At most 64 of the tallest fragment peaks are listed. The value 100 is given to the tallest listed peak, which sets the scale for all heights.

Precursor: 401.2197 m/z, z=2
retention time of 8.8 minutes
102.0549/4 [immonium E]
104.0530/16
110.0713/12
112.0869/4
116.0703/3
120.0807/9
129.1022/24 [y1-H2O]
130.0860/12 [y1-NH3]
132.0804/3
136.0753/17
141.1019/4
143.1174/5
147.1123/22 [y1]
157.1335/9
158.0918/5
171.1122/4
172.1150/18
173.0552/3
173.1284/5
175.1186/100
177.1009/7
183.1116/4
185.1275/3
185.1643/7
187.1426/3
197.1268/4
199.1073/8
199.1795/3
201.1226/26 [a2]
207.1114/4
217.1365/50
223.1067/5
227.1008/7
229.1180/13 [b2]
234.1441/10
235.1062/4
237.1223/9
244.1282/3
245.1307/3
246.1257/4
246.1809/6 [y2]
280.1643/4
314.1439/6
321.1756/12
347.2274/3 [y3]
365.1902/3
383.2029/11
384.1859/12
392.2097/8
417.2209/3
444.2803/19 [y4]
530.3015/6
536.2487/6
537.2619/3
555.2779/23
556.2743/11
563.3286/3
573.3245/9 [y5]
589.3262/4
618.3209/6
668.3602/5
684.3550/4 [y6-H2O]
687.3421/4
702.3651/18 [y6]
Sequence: VEEPTVK [0.99]
Error: -3.9 ppm
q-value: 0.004
Precursor neutral mass: 800.425 Da
Order not shown by the fragments: none

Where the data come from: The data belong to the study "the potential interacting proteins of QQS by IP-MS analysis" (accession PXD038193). Biological source: Arabidopsis thaliana. Sample details: material: anthers; time: flower stage 12-15; genotype: wild type; extract: anti-FLAG immunoprecipitation. For digestion, trypsin was used. Run on LTQ, fragmented with HCD.